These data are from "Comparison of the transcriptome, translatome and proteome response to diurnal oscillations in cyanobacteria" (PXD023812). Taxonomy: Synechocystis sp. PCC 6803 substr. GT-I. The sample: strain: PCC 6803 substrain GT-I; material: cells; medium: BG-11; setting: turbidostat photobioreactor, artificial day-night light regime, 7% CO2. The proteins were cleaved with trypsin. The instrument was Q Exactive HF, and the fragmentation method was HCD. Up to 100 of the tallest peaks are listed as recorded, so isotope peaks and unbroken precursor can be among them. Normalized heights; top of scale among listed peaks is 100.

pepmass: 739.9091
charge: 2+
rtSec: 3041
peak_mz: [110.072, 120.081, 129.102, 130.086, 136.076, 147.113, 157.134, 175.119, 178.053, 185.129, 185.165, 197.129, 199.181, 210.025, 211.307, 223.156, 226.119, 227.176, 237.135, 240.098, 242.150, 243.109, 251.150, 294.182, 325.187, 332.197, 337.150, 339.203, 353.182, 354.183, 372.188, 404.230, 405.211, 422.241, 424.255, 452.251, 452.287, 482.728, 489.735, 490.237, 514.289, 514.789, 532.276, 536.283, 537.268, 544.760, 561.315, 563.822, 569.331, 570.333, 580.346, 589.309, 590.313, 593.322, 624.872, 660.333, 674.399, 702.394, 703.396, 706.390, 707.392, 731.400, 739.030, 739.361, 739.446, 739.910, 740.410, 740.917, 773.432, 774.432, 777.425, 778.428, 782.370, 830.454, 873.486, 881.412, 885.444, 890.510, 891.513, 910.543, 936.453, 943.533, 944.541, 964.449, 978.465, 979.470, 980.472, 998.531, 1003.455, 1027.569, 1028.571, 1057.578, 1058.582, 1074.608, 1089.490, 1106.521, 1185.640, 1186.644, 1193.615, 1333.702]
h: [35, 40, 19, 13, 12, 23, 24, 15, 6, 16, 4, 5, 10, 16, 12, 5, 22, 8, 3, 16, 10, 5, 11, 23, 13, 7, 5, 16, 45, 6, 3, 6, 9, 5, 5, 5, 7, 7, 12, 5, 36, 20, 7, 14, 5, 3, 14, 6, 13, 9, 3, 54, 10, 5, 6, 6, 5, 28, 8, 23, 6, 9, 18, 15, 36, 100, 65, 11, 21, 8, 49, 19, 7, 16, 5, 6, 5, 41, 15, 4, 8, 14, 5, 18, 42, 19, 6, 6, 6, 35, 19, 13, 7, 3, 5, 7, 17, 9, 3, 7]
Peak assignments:
mz,ion
147.113,y1 +K
294.182,y2 +F
422.241,y3 +Q
536.283,y4 +N
706.390,y6 +GL
777.425,y7 +A
890.510,y8 +L
1027.569,y9 +H
514.289,y9^2
563.822,y10^2 +V
240.098,b2 +(-17.03)-QQ
353.182,b3 +L
452.251,b4 +V
589.309,b5 +H
702.394,b6 +L
773.432,b7 +A
830.454,b8 +G
943.533,b9 +L
1057.578,b10 +N
1185.640,b11 +Q
593.322,b11^2
129.102,y1-H2O
130.086,y1-NH3
404.230,y3-H2O
405.211,y3-NH3
873.486,y8-NH3
325.187,a3
424.255,a4
561.315,a5
674.399,a6
731.400,precursor-NH3^2
739.910,precursor^2
157.134,LA-CO internal
185.129,LA internal
223.156,HL-CO internal
237.135,VH internal
242.150,QL internal
243.109,NQ internal
251.150,HL internal
110.072,imm(H)
120.081,imm(F)
354.183,b3 13C
514.789,y9^2 13C
590.313,b5 13C
703.396,b6 13C
707.392,y6 13C
740.410,precursor^2 13C
740.917,precursor^2 13C2
774.432,b7 13C
778.428,y7 13C
891.513,y8 13C
944.541,b9 13C
1028.571,y9 13C
1058.582,b10 13C
1186.644,b11 13C
Rank 1: (-17.03)-QQLVHLAGLNQFK
Chance of being right: 99%
Modifications: cyclisation to pyroglutamate on the N-terminus | Error: -0.3 ppm | Cleavages seen: 11 of 12 | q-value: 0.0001